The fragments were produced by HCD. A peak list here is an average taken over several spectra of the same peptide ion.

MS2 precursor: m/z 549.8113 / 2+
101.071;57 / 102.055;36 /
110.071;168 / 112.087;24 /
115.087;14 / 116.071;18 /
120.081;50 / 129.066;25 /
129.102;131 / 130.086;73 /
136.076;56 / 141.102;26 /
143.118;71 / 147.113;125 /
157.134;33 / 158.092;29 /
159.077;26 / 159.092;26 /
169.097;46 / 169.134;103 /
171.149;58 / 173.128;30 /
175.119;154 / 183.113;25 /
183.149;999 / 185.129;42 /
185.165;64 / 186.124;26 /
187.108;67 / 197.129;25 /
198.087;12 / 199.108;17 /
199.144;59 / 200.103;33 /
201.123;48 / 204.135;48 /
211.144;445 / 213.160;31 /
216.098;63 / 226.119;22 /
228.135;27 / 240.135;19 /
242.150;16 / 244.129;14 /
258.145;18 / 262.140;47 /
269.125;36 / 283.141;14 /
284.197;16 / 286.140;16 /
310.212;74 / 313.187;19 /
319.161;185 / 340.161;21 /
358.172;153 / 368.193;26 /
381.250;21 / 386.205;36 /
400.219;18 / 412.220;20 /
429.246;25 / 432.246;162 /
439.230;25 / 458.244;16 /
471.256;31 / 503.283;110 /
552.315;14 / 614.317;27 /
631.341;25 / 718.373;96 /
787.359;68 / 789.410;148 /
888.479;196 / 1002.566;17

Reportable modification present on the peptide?
No modification to report.

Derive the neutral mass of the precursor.
1097.608 Da, from (m/z − 1.00728) × 2.

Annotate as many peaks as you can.
y1 +K = 147.113 | y2 +D = 262.140 | y3 +G = 319.161 | y4 +I = 432.246 | y5 +A = 503.283 | y6 +Q = 631.341 | y7 +S = 718.373 | y8 +A = 789.410 | y9 +V = 888.479 | b2 +PI = 211.144 | b3 +V = 310.212 | b4 +A = 381.250 | y1-H2O = 129.102 | y1-NH3 = 130.086 | y2-H2O = 244.129 | y6-NH3 = 614.317 | y8-H2O++ = 386.205 | a2 = 183.149 | internal-AI-CO = 157.134 | internal-AS = 159.077 | internal-AI = 185.129 | internal-IV-CO = 185.165 | internal-SQ-H2O = 198.087 | internal-QA = 200.103 | internal-IV = 213.160 | internal-SQ = 216.098 | internal-VAS-H2O = 240.135 | internal-AIG = 242.150 | internal-VAS = 258.145 | internal-IVA = 284.197 | internal-IGD = 286.140 | internal-QAI = 313.187 | internal-ASQA = 358.172 | internal-SQAI = 400.219 | immonium Q = 101.071

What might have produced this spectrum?
1. PIVASQAIGDK	high

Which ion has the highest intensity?
m/z 183.149 = a2; the first 2 residues (PI), charge 1+, minus CO.

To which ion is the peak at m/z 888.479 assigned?
At m/z 888.479: y9, corresponding to the last 9 residues (VASQAIGDK), charge 1+.

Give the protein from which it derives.
Multidrug efflux pump subunit AcrA (acrA, P0AE06), residues 336 to 346.

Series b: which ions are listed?
b2, b3 and b4.